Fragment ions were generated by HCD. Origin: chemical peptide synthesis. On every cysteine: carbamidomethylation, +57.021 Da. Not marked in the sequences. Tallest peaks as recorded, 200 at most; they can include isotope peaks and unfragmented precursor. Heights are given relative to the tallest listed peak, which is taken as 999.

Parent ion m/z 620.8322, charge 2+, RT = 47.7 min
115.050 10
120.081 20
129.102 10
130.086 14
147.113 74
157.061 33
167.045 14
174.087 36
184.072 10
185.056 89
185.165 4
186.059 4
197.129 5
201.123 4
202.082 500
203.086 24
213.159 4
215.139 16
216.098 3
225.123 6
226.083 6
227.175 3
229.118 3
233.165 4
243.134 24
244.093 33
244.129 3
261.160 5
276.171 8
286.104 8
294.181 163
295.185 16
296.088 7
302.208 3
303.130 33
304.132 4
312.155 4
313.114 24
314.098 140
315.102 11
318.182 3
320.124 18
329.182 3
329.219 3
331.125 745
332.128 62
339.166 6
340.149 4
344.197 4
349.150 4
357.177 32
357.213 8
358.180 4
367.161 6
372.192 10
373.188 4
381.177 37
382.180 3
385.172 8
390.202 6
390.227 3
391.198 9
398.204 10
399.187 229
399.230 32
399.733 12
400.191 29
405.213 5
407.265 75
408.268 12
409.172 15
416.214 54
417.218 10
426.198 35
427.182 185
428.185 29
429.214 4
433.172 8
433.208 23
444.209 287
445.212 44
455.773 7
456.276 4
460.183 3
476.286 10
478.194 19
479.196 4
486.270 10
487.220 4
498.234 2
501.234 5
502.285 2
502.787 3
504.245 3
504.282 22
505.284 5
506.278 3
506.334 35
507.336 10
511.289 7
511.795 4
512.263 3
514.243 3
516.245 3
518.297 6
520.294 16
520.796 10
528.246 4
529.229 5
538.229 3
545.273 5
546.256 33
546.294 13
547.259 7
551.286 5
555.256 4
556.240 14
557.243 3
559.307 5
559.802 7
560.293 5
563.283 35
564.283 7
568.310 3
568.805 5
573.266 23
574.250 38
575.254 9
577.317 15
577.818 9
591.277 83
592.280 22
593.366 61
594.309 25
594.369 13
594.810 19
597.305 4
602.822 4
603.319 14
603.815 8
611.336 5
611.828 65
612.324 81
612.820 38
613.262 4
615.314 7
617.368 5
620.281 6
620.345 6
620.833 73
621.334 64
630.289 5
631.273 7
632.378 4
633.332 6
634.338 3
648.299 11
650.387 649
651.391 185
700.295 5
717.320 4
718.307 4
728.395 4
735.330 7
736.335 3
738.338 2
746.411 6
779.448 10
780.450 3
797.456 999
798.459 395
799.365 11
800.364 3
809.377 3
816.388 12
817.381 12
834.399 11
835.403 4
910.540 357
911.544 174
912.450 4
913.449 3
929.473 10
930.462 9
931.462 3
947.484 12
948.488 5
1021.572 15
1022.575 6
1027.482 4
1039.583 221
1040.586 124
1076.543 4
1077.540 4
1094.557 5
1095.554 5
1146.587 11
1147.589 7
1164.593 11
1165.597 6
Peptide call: SNELFGSVIFK (0.99)
Mods: none
Calculated mass: 1239.6499 Da
Precursor error: -0.1 ppm
Matched intensity: 88%
Backbone bonds with an ion: 10 of 10
Order not shown by the fragments: none
What each peak is:
  120.081 imm F
  129.102 y(1)-H2O
  130.086 y(1)-NH3
  147.113 y(1)
  174.087 a(2)
  184.072 b(2)-H2O
  185.056 b(2)-NH3
  185.165 internal-VI-CO
  186.059 b(2)-NH3 isotope
  202.082 b(2)
  203.086 b(2) isotope
  213.159 internal-VI
  215.139 internal-EL-CO
  216.098 internal-NE-CO
  225.123 internal-EL-H2O
  226.083 internal-NE-H2O
  233.165 internal-LF-CO
  243.134 internal-EL
  244.093 internal-NE
  244.129 internal-GSV
  261.160 internal-LF
  276.171 y(2)-H2O
  294.181 y(2)
  295.185 y(2) isotope
  303.130 a(3)
  304.132 a(3) isotope
  313.114 b(3)-H2O
  314.098 b(3)-NH3
  315.102 b(3)-NH3 isotope
  318.182 internal-LFG
  331.125 b(3)
  332.128 b(3) isotope
  339.166 internal-NEL-H2O
  357.177 internal-NEL
  357.213 internal-GSVI
  358.180 internal-NEL isotope
  372.192 internal-ELF-H2O
  390.202 internal-ELF
  390.227 y(7)-H2O^2+
  391.198 internal-FGSV
  399.230 y(7)^2+
  399.733 y(7)^2+ isotope
  405.213 internal-LFGS
  407.265 y(3)
  408.268 y(3) isotope
  416.214 a(4)
  417.218 a(4) isotope
  426.198 b(4)-H2O
  427.182 b(4)-NH3
  428.185 b(4)-NH3 isotope
  444.209 b(4)
  445.212 b(4) isotope
  455.773 y(8)^2+
  456.276 y(8)^2+ isotope
  504.245 internal-NELF
  506.334 y(4)
  507.336 y(4) isotope
  511.289 y(9)-H2O^2+
  511.795 y(9)-H2O^2+ isotope
  520.294 y(9)^2+
  520.796 y(9)^2+ isotope
  563.283 a(5)
  564.283 a(5) isotope
  568.310 y(10)-H2O^2+
  568.805 y(10)-NH3^2+
  573.266 b(5)-H2O
  574.250 b(5)-NH3
  575.254 b(5)-NH3 isotope
  577.317 y(10)^2+
  577.818 y(10)^2+ isotope
  591.277 b(5)
  592.280 b(5) isotope
  593.366 y(5)
  594.369 y(5) isotope
  611.828 p-H2O^2+
  612.324 p-NH3^2+
  612.820 p-NH3^2+ isotope
  620.833 p^2+
  621.334 p^2+ isotope
  630.289 b(6)-H2O
  631.273 b(6)-NH3
  632.378 y(6)-H2O
  648.299 b(6)
  650.387 y(6)
  651.391 y(6) isotope
  717.320 b(7)-H2O
  718.307 b(7)-NH3
  735.330 b(7)
  736.335 b(7) isotope
  779.448 y(7)-H2O
  780.450 y(7)-H2O isotope
  797.456 y(7)
  798.459 y(7) isotope
  816.388 b(8)-H2O
  834.399 b(8)
  835.403 b(8) isotope
  910.540 y(8)
  911.544 y(8) isotope
  929.473 b(9)-H2O
  930.462 b(9)-NH3
  931.462 b(9)-NH3 isotope
  947.484 b(9)
  948.488 b(9) isotope
  1021.572 y(9)-H2O
  1022.575 y(9)-H2O isotope
  1039.583 y(9)
  1040.586 y(9) isotope
  1076.543 b(10)-H2O
  1077.540 b(10)-H2O isotope
  1094.557 b(10)
  1095.554 b(10) isotope